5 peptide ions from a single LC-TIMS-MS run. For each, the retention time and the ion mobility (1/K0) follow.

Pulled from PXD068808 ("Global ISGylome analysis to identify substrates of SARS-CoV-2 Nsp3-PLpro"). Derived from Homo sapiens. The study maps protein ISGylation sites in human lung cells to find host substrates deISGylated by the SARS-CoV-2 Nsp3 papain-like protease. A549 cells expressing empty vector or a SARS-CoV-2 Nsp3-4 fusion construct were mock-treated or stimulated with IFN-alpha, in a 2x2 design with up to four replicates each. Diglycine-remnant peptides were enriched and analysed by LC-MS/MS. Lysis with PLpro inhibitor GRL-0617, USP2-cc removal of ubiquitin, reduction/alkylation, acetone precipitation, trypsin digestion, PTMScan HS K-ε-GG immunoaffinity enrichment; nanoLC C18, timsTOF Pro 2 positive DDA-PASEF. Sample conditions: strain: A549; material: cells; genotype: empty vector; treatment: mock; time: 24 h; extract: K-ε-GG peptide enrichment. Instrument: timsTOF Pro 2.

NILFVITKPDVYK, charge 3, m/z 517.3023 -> 1/K0 0.797, RT 40.1 min
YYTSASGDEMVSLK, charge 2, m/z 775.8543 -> 1/K0 0.971, RT 31.0 min
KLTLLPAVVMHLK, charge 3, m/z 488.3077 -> 1/K0 0.803, RT 39.9 min
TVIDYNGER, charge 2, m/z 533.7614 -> 1/K0 0.821, RT 23.7 min
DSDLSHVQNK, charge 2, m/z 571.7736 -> 1/K0 0.834, RT 16.4 min